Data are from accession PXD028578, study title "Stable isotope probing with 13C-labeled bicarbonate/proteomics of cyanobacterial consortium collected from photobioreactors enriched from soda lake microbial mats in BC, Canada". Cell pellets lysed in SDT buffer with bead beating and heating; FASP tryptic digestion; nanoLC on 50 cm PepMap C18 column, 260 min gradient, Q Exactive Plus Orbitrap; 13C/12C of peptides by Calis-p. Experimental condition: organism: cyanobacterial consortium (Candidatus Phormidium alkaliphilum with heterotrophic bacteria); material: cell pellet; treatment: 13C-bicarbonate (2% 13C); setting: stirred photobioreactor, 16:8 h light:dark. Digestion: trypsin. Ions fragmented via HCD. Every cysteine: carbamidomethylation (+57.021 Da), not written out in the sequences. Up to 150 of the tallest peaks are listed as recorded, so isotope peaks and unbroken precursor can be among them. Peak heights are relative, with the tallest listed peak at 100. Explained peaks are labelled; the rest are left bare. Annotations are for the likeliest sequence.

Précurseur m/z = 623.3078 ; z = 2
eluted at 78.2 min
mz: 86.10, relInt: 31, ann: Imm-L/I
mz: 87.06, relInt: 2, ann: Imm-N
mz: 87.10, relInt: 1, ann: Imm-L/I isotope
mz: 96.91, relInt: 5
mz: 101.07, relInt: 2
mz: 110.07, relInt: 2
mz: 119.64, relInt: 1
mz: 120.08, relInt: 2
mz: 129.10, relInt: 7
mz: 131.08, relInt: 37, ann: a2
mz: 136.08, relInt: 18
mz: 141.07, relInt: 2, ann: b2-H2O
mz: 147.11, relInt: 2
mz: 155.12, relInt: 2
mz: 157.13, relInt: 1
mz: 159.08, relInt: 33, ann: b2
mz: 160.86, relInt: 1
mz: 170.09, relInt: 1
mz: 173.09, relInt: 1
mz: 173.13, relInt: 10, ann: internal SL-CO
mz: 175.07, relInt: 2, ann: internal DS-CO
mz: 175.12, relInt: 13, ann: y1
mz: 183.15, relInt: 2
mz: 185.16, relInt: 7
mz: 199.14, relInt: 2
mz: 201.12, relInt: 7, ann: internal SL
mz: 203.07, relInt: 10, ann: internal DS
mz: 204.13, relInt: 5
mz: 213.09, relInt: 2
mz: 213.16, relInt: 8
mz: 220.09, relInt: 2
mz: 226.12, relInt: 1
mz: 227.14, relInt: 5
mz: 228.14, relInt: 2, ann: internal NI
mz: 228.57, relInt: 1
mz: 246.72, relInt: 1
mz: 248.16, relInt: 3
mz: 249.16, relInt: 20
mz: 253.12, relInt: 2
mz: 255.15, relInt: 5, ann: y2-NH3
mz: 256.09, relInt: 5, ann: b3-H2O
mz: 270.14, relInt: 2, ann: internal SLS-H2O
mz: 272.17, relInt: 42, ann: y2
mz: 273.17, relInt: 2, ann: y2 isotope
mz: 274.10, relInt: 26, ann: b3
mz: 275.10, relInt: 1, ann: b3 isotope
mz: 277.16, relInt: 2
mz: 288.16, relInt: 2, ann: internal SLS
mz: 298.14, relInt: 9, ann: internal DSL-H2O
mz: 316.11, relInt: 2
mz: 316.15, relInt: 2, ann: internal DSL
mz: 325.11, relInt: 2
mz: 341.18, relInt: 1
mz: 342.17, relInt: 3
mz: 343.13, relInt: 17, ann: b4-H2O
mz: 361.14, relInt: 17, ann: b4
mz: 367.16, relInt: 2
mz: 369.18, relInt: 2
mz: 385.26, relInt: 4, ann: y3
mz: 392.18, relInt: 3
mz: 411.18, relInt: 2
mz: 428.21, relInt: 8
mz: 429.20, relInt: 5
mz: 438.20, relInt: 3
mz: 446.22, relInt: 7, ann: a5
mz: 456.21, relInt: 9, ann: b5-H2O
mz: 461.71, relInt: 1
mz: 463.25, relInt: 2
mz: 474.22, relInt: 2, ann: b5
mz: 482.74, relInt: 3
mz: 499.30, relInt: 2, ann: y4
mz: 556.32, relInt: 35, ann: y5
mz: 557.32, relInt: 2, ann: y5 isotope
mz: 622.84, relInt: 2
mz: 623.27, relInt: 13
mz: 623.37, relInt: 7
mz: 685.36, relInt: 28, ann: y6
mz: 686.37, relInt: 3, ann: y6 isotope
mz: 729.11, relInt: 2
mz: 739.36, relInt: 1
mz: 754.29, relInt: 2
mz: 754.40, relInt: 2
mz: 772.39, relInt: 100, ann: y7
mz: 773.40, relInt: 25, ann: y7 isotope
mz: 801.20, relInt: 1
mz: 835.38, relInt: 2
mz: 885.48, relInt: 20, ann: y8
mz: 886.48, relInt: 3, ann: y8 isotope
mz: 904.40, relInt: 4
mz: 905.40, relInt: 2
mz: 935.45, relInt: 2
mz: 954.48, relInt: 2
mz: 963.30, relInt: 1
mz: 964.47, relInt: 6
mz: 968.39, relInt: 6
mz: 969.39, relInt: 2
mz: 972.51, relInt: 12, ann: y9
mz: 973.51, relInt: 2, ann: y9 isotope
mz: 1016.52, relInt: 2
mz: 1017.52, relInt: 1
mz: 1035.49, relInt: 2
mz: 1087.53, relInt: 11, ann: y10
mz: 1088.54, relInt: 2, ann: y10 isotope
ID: SADSLSEGNIPR (99%)
Formula: C50H84N16O21 | Matched intensity: 73% | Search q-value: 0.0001